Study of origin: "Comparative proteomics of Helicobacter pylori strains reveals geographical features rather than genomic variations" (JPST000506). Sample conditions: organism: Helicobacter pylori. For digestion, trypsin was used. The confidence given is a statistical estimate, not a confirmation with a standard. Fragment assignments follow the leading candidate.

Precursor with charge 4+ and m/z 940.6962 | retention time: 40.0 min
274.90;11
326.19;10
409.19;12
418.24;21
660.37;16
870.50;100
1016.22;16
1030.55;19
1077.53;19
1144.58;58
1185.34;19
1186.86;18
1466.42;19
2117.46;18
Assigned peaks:
418.24: y(4)
660.37: y(6)
870.50: y(8)
1030.55: y(9)
1144.58: y(10)
Peptide: TTDLNNMC[Carbamidomethyl]MFDGYTHYLNLVLVNC[Carbamidomethyl]PIELSGVR
Est. probability: 0.60
Measured neutral mass: 3758.756 Da